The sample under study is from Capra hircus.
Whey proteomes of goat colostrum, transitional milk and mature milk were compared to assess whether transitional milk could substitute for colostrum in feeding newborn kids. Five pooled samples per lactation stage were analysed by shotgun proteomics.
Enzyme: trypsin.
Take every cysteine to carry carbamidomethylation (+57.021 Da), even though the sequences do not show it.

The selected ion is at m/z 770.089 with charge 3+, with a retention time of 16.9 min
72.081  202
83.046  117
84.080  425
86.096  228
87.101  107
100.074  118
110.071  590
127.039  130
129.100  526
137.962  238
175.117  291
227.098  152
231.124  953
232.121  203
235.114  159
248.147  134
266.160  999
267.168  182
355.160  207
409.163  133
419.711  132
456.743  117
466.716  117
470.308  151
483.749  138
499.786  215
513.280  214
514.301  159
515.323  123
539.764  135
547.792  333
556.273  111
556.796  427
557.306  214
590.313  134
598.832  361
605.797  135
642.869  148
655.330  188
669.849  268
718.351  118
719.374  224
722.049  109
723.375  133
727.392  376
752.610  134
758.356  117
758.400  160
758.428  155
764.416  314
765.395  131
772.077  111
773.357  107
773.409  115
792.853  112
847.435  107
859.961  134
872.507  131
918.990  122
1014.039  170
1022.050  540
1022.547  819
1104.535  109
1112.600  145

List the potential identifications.
1. KHPINHQGLSPEVLNENLLR (prob. 99%)

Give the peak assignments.
266.160 -> b2; 1022.547 -> y18++ M+1; 110.071 -> imm(H); 1022.050 -> y18++; 556.796 -> b10++; 84.080 -> imm(K-NH3); 727.392 -> b6; 598.832 -> y10++; 547.792 -> b10-H2O++; 764.416 -> precursor-NH3+++; 175.117 -> y1; 669.849 -> b12++; 86.096 -> imm(L/I); 719.374 -> b13++; 513.280 -> b9++; 72.081 -> imm(V); 758.428 -> y6; 1112.600 -> b10; 859.961 -> y15++; 590.313 -> y10-NH3++; 248.147 -> b2-H2O; 419.711 -> b7-NH3++; 515.323 -> y4; 456.743 -> b8++

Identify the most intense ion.
The peak at m/z 266.160 is assigned to b2, which represents the first 2 residues (KH), charge 1+.

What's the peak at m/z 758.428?
The signal at m/z 758.428 corresponds to y6, namely the last 6 residues (NENLLR), charge 1+.

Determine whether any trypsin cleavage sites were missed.
Yes, 1; the enzyme did not cut after K1.

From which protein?
Alpha-S1-casein (csn1S1, Q8MIH4), residues 18 to 37; number of other genes with the same peptide: 2.